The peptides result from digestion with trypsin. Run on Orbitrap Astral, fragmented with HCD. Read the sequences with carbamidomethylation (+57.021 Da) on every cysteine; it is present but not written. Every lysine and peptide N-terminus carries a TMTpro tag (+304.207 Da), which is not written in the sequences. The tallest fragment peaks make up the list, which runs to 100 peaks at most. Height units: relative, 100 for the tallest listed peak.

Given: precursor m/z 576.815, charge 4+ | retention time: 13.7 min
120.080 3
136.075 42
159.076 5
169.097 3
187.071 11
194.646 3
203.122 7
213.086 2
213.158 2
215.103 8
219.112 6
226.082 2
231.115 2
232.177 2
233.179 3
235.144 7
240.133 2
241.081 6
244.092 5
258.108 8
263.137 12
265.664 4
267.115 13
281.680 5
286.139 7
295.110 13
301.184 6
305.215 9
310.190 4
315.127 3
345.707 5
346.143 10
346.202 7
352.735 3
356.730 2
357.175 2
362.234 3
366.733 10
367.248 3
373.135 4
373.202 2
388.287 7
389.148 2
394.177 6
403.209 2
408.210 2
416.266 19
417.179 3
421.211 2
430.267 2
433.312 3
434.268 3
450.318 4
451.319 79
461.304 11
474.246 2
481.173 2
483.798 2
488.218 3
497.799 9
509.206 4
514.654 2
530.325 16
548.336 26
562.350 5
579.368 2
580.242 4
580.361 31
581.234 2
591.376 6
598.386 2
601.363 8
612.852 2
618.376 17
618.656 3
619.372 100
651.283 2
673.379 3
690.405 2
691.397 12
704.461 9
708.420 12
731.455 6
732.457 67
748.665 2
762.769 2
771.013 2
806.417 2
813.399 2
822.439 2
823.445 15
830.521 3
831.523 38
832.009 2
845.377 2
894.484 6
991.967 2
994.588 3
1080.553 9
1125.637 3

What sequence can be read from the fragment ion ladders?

With m/z 576.815 and charge 4+, the precursor has a neutral mass of 2303.231 Da.

y series from the C-terminal end, starting value H2O + H+ (19.018):
y1 451.319: +432.301 = K(+304.21)
y2 580.361: +129.042 = E
y3 708.420: +128.059 = Q
y4 823.445: +115.025 = D
y5 894.484: +71.039 = A
y 1080.553: +186.069 = a gap consistent with W, or A + D, or E + G
Whole peptide (MH+) minus the last y ion: 1223.69 = an unresolved gap

The b ladder begins at 1.007 (a proton) and is read from the N-terminus:
b1 362.234: +361.227 = G with the terminal +304.21
b2 461.304: +99.070 = V
b3 548.336: +87.032 = S
b4 619.372: +71.036 = A
b5 732.457: +113.085 = L/I
b6 831.523: +99.066 = V
b7 994.588: +163.065 = Y
b8 1125.637: +131.049 = M

Joining the ladders at b 1125.637 and y 1080.553: 99.06 = V

So far the sequence reads GVSALVYMV[186.069 Da]ADQEK, with masses in place of the unread parts. L is written for L/I.

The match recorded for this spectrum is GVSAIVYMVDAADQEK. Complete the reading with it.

Gap 186.069 -> DA (186.064)
Total: 2303.233 Da calculated, 2303.231 Da from the precursor.

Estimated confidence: 99%
Annotated peaks:
ion	m/z
y1+	451.32
y2+	580.36
y3+	708.42
y4+	823.45
y5+	894.48
y7+	1080.55
b1+	362.23
b2+	461.30
b3+	548.34
b4+	619.37
b5+	732.46
b6+	831.52
b7+	994.59
b8+	1125.64
y2-H2O+	562.35
y2-H2O++	281.68
y3-H2O+	690.41
y3-NH3+	691.40
y3-H2O++	345.71
y3-NH3++	346.20
y4-NH3+	806.42
b3-H2O+	530.33
b4-H2O+	601.36
a2+	433.31
a4+	591.38
a5+	704.46
int SA	159.08
int DA	187.07
int MV-CO	203.12
int IV	213.16
int VD	215.10
int MV	231.12
int VY-CO	235.14
int DQ	244.09
int QE	258.11
int VY	263.14
int YM-CO	267.12
int VDA	286.14
int YM	295.11
int ADQ	315.13
int MVD	346.14
int VDAA	357.18
int DQE	373.14
int VYM	394.18
int MVDA	417.18
int YMVD	509.21
Y immonium	136.08
cleaved tag	305.22